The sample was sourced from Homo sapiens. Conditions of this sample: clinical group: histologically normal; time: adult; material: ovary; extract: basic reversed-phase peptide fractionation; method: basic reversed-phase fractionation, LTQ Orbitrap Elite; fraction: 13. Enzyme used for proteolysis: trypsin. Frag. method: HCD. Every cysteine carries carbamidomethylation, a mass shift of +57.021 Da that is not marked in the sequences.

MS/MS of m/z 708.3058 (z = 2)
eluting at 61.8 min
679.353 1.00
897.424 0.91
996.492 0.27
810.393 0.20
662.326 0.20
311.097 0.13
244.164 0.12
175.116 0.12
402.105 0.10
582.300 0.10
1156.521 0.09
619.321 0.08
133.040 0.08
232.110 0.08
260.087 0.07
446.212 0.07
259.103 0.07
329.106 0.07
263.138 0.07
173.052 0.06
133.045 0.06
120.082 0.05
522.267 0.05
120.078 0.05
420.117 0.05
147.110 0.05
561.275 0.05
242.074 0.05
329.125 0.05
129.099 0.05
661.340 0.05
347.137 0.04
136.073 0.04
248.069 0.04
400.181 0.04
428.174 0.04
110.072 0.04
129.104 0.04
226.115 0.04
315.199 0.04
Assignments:
120.082: imm. F
136.073: imm. Y
173.052: b2+
175.116: y1+
242.074: b3-H2O+
248.069: int. SC
260.087: b3+
329.125: int. SCV-H2O
347.137: int. SCV
402.105: b4-H2O+
420.117: b4+
582.300: y4+
662.326: y5-NH3+
679.353: y5+
810.393: y6+
897.424: y7+
996.492: y8+
1156.521: y9+
Interpretation: DGSCVSMPPYFR (99%)
Modified residues: only the fixed ones | Molecular formula: C61H90N16O19S2 | Theoretical neutral mass: 1414.6010 Da | Mass error: -2.8 ppm | Share of listed intensity explained: 72% | From protein: Folylpolyglutamate synthase, mitochondrial (FPGS, Q05932) | Stretches of unproven order: D1-G2, P9-F11